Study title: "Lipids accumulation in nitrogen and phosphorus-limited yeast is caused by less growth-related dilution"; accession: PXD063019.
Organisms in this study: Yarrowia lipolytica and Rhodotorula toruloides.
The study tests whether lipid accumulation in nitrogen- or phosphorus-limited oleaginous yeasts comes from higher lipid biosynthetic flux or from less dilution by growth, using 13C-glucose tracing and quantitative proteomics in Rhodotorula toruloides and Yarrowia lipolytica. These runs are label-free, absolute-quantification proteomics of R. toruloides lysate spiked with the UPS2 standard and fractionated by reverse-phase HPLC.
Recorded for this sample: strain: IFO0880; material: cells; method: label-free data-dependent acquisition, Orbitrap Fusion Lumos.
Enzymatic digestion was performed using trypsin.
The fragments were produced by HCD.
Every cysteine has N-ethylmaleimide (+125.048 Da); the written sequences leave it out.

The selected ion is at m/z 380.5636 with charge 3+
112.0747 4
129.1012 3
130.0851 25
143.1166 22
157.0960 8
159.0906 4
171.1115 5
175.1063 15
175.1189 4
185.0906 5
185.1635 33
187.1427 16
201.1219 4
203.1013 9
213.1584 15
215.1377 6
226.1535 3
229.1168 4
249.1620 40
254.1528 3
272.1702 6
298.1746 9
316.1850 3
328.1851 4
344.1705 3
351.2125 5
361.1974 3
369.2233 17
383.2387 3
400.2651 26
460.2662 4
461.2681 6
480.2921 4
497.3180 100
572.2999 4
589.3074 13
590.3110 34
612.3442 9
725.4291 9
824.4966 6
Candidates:
1. TTIVIDPPRK 99%
Monoisotopic mass: 1138.6710 Da; Matched intensity: 71%; Bond coverage: 6 of 9; Residues whose order the peaks leave open: P8-K10
Matched peaks: [(129.1012, "y1-H2O"), (130.0851, "y1-NH3"), (175.1063, "a2"), (185.0906, "b2-H2O"), (185.1635, "int. IV-CO"), (187.1427, "int. TI-CO"), (201.1219, "int. ID-CO"), (203.1013, "b2"), (213.1584, "int. IV"), (215.1377, "int. TI"), (229.1168, "int. ID"), (249.1620, "y4²⁺"), (298.1746, "b3-H2O"), (316.1850, "b3"), (328.1851, "int. VID"), (351.2125, "int. PPR"), (383.2387, "y3-NH3"), (400.2651, "y3"), (480.2921, "y4-NH3"), (497.3180, "y4"), (612.3442, "y5"), (725.4291, "y6"), (824.4966, "y7")]